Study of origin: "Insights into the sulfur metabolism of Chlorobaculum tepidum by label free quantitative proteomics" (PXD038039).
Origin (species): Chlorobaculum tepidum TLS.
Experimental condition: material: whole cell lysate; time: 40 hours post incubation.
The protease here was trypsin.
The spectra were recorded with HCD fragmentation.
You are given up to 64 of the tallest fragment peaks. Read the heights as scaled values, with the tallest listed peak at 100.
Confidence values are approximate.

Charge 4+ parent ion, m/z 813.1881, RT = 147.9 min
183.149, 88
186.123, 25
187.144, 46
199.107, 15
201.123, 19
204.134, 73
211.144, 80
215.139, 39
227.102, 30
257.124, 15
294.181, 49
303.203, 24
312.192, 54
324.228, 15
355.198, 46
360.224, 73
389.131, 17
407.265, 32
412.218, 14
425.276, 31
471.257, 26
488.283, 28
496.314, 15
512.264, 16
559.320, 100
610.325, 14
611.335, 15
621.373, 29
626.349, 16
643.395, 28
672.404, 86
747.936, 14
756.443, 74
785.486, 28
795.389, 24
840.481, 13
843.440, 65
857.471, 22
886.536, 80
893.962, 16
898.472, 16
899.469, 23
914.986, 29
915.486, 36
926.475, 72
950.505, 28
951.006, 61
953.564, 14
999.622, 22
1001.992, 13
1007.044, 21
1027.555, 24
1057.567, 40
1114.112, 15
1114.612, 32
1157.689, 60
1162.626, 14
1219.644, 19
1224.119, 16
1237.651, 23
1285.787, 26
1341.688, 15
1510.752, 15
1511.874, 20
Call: IDQNGERIPLTIADSDPEKGTITIIAQGVGK (almost certain, 99%)
PTMs: none; Molecular formula: C140H237N39O49; Intensity explained: 86%; Measured neutral mass: 3248.723 Da; Residues the ladder does not order: I1-I8, S15-D16, P17-E18, G20-T21, G30-K31
Peaks accounted for: 559.320 y6, 183.149 internal-IP-CO, 672.404 y7, 211.144 internal-IP, 886.536 y9, 756.443 y15^2, 204.134 y2, 360.224 y4, 926.475 b8, 951.006 y19^2 isotope, 1157.689 y12, 312.192 internal-PLT, 294.181 internal-PLT-H2O, 187.144 internal-LT-CO, 355.198 internal-PEK, 1057.567 y21^2, 215.139 internal-LT, 915.486 y18^2 isotope, 1114.612 y22^2 isotope, 425.276 internal-IPLT, 227.102 internal-PE, 914.986 y18^2, 950.505 y19^2, 643.395 y13^2, 785.486 y8, 488.283 y5, 471.257 y5-NH3, 1285.787 y13, 186.123 y2-H2O, 303.203 y3, 1237.651 b11, 999.622 y10, 857.471 y17^2, 1007.044 y20^2, 1511.874 y15, 1219.644 b11-H2O, 201.123 a2, 389.131 internal-ADSD, 898.472 a8, 626.349 internal-PEKGTI, 1224.119 b23-H2O^2, 512.264 b9^2, 324.228 internal-IPL, 199.107 internal-PE-CO, 1114.112 y22^2, 257.124 internal-AQG, 611.335 internal-PLTIAD, 496.314 internal-PLTIA, 412.218 internal-PEKG, 747.936 y15-NH3^2, 610.325 y18^3